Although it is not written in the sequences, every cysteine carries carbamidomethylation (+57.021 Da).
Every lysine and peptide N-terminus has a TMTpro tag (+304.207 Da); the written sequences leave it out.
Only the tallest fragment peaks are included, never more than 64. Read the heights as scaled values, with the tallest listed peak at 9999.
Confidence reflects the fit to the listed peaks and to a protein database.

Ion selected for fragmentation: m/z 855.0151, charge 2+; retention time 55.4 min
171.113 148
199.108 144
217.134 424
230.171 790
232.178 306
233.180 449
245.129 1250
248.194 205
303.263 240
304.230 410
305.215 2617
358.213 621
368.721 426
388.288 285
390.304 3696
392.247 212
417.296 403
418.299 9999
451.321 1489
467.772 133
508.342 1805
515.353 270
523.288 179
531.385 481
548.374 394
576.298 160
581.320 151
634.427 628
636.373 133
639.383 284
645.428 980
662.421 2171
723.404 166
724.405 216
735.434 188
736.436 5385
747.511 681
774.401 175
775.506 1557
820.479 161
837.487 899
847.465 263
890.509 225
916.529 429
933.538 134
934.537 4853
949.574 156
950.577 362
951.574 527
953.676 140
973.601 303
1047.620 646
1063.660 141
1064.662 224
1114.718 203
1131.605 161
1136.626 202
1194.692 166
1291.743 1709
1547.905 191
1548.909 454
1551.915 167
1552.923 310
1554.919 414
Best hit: LPFLPTPMGK, probability 0.90
Modified residues: only the fixed ones
Elemental formula: C69[13C]14H135N13[15N]4O18S
Mass error: -5.0 ppm
Intensity explained: 79%
Protein: 2-hydroxyacyl-CoA lyase 1 (HACL1, Q9UJ83)
Protein positions: 242-251
Neutral mass: 1708.016 Da
Order taken from the database: none
Fragment annotation: {"171.113": "int(PT-CO)", "199.108": "int(PT)", "217.134": "int(PF-CO)", "245.129": "int(PF)", "305.215": "intact tag", "358.213": "int(PFL)", "390.304": "a1", "418.299": "b1", "451.321": "y1", "467.772": "y6²⁺", "508.342": "y2", "515.353": "b2", "634.427": "a3", "639.383": "y3", "662.421": "b3", "736.436": "y4", "747.511": "a4", "775.506": "b4", "837.487": "y5", "916.529": "y6-H2O", "934.537": "y6", "973.601": "b6", "1047.620": "y7", "1194.692": "y8", "1291.743": "y9"}

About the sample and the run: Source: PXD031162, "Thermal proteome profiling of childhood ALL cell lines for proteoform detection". The origin of the sample is Homo sapiens. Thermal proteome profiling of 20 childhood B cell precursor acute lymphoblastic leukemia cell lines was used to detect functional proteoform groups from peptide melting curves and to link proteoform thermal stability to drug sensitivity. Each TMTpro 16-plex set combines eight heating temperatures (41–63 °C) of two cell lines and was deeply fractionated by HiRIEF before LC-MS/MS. Experimental condition: material: cells; health: childhood B cell precursor acute lymphoblastic leukemia; extract: soluble protein after heat treatment; fraction: 56. Digestion enzyme: trypsin. The peptide ions were fragmented by HCD; the mass spectrometer was Q Exactive HF.